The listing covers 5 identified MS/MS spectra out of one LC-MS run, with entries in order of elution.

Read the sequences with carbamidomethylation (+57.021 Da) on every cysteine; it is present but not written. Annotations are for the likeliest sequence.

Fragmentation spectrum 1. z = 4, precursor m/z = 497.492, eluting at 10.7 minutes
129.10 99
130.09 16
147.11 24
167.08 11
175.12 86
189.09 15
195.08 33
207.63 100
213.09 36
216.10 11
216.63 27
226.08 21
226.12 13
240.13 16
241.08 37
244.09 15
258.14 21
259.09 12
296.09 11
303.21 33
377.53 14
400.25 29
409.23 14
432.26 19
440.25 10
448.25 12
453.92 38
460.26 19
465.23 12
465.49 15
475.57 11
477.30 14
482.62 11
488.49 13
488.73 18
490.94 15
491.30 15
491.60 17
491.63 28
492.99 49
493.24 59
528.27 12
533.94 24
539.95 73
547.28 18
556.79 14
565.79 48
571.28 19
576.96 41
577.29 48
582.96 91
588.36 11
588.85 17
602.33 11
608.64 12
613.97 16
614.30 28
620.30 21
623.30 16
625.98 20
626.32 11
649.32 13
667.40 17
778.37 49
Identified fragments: y1 (175.12), y2 (303.21), y3 (432.26), y3 2+ (216.63), y4 (547.28), y9 2+ (602.33), y10 3+ (453.92), y12 3+ (539.95), y13 3+ (582.96), y14 3+ (625.98), b2 (241.08), y3-H2O 2+ (207.63), a2 (213.09), precursor-H2O 4+ (492.99), precursor-NH3 4+ (493.24), EK-H2O internal (240.13), EK internal (258.14), EE internal (259.09)
Likeliest peptide: [-17.0265]-QEEEERKKREDDEKR
Reliability: 99%
Other contenders: n/a
Modified residues: cyclisation to pyroglutamate on the N-terminus | Chemical formula: C79H131N27O33 | Organism: Homo sapiens

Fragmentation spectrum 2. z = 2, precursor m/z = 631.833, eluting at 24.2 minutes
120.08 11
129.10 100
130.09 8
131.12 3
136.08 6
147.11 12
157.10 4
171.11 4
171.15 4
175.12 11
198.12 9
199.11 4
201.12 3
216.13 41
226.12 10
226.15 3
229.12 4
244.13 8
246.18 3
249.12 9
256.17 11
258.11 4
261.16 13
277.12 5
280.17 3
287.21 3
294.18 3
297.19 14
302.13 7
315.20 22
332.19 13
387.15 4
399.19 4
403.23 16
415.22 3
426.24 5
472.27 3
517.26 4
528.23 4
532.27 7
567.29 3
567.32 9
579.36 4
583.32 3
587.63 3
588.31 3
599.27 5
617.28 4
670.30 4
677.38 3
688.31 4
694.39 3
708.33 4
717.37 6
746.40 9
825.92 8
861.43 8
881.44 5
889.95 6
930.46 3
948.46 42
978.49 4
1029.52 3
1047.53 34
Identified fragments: y1 (147.11), y2 (261.16), y3 (332.19), y4 (403.23), y5 (532.27), y7 (746.40), y8 (861.43), y9 (948.46), y10 (1047.53), b2 (216.13), b3 (315.20), b5 (517.26), y1-H2O (129.10), y1-NH3 (130.09), y2-NH3 (244.13), y9-H2O (930.46), y10-H2O (1029.52), b2-H2O (198.12), b2-NH3 (199.11), b3-H2O (297.19), a3 (287.21), DL-CO internal (201.12), DL internal (229.12), VSD internal (302.13), VSDL internal (415.22)
Likeliest peptide: SKVSDLTQ[+0.9840]AANK
Reliability: 99%
Other contenders: n/a
Modified residues: deamidation on Q8 | Chemical formula: C52H91N15O21 | Organism: Homo sapiens

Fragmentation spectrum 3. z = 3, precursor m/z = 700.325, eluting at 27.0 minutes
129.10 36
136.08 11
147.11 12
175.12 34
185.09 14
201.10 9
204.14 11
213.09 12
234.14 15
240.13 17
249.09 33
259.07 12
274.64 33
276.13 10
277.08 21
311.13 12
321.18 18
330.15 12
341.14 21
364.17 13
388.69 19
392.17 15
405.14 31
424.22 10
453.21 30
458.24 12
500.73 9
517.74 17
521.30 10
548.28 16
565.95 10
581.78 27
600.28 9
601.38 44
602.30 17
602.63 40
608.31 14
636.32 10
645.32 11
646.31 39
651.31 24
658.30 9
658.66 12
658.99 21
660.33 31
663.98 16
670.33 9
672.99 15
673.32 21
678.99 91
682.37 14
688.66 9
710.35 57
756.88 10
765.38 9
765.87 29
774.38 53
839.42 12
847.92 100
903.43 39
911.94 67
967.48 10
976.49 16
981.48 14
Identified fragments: y1 (175.12), y3 (392.17), y4 (548.28), y4 2+ (274.64), y6 2+ (388.69), y7 2+ (453.21), y8 2+ (517.74), y9 2+ (581.78), y10 2+ (646.31), y11 2+ (710.35), y12 2+ (774.38), y13 2+ (847.92), y14 2+ (911.94), y15 3+ (651.31), b2 (277.08), b3 (405.14), y12-H2O 2+ (765.38), y12-NH3 2+ (765.87), y14-NH3 2+ (903.43), b2-CH4SO (213.09), b2-H2O (259.07), b3-CH4SO (341.14), a2 (249.09), precursor-CH4SO 3+ (678.99), QF internal (276.13)
Likeliest peptide: M[+15.9949]EQFQKEKEELDRGCR
Reliability: 99%
Other contenders: n/a
Modified residues: oxidation on M1 | Chemical formula: C85H139N27O31S2 | Organism: Homo sapiens

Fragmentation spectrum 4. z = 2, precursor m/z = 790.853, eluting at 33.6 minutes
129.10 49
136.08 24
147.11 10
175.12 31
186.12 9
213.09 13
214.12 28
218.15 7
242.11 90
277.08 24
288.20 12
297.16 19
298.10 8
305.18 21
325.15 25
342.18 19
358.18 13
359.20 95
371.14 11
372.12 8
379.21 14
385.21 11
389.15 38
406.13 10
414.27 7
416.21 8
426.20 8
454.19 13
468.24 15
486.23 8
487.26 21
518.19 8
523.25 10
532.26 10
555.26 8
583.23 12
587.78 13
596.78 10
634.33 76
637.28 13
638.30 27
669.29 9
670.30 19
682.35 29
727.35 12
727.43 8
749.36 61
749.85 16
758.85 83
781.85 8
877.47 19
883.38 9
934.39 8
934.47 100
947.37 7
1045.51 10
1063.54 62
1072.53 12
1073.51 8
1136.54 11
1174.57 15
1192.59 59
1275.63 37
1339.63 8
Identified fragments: y1 (175.12), y3 (359.20), y4 (487.26), y5 (634.33), y6 (749.36), y8 (934.47), y9 2+ (532.26), y10 2+ (596.78), b3 (389.15), b4 (518.19), b8 (947.37), y3-NH3 (342.18), y9-H2O (1045.51), y9-H2O 2+ (523.25), y10-H2O 2+ (587.78), b3-H2O (371.14), b3-NH3 (372.12), precursor-H2O 2+ (781.85), GK internal (186.12)
Likeliest peptide: [+43.0058]-N[+0.9840]VMEEGKDFQPSR
Reliability: 99%
Other contenders: n/a
Modified residues: carbamylation on the N-terminus and deamidation on N1 | Chemical formula: C65H101N19O25S | Organism: Homo sapiens

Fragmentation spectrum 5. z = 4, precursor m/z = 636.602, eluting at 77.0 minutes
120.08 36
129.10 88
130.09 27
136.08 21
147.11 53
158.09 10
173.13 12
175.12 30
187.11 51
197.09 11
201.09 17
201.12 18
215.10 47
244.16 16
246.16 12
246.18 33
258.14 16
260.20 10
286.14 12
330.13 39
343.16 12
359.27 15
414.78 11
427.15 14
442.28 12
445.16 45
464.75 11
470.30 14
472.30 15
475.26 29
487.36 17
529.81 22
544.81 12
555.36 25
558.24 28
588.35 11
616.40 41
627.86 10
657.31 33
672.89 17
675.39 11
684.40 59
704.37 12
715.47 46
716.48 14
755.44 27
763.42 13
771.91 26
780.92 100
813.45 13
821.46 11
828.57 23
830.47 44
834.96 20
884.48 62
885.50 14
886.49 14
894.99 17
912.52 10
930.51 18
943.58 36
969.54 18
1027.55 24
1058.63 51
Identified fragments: y1 (175.12), y2 (246.16), y4 (475.26), y5 (588.35), y6 (675.39), y12 2+ (672.89), y14 2+ (780.92), y15 2+ (830.47), y16 2+ (894.99), y17 2+ (930.51), b4 (442.28), b5 (555.36), b6 (684.40), b7 (755.44), b8 (884.48), b15 2+ (834.96), y1-NH3 (158.09), y14-H2O 2+ (771.91), y15-H2O 2+ (821.46), b18-H2O 2+ (969.54), EAE internal (330.13)
Likeliest peptide: TRLALEAEVSELRAELSSLQTAR
Reliability: 99%
Other contenders: n/a
Modified residues: none | Chemical formula: C107H187N33O38 | Organism: Homo sapiens

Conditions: Sample species: Homo sapiens. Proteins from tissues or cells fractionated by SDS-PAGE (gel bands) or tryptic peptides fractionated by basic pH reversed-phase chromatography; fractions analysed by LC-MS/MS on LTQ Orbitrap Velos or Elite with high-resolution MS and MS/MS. Sample conditions: clinical group: histologically normal; time: fetal; material: gut; extract: basic reversed-phase peptide fractionation; method: basic reversed-phase fractionation, LTQ Orbitrap Elite; fraction: 20. Enzyme: trypsin. Which fragmentation method? HCD.